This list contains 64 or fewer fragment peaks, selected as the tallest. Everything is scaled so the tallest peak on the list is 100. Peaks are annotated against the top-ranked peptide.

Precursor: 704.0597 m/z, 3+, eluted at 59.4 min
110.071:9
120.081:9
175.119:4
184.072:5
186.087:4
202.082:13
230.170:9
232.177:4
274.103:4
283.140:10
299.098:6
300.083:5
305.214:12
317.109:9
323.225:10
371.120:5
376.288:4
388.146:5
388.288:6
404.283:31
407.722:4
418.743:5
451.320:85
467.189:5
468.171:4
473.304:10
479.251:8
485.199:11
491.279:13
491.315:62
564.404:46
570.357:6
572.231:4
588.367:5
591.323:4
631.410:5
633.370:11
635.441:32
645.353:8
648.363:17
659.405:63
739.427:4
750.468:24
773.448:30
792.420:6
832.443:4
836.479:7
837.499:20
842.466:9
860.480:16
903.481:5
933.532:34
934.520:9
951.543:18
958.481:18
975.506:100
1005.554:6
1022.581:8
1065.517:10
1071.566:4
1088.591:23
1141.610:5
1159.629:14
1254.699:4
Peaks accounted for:
b7+ 975.506
y1+ 451.320
b4+ 659.405
b2+ 491.315
y2+ 564.404
y6-H2O+ 933.532
y3+ 635.441
b1+ 404.283
b5+ 773.448
y4+ 750.468
b8+ 1088.591
y5+ 837.499
y6+ 951.543
b7-NH3+ 958.481
b6+ 860.480
b9+ 1159.629
int. NS 202.082
tag ion 305.214
int. PANSD 485.199
int. PAN 283.140
b2-H2O+ 473.304
y6-NH3+ 934.520
int. NSD 317.109
b6-H2O+ 842.466
y7+ 1022.581
int. NSD-H2O 299.098
y7-NH3+ 1005.554
b3-H2O+ 570.357
a4+ 631.410
int. ANSD 388.146
b3+ 588.367
b9-H2O+ 1141.610
int. NS-H2O 184.072
a1+ 376.288
int. SDA 274.103
int. AN 186.087
b8-NH3+ 1071.566
First choice: (+304.21)-VSPANSDLANSDALK(+304.21)
Certainty: almost certain, 99%
Modified residues: a TMTpro tag on the N-terminus and a TMTpro tag on K15
Theoretical neutral mass: 2109.1563 Da
Matched intensity: 81%
Bonds covered: 14 of 14
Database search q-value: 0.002
Protein's organism: Rattus norvegicus
Termini: one end was not made by the enzyme

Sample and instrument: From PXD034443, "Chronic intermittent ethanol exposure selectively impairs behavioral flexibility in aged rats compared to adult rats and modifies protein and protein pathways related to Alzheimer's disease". The sample was obtained from Rattus norvegicus. The sample: material: hippocampus; time: aged (70 weeks old at start); tmt mix: ethanol gavage and water gavage rats; fraction: 23. The proteins had been digested by trypsin. The measurements were made on Q Exactive HF.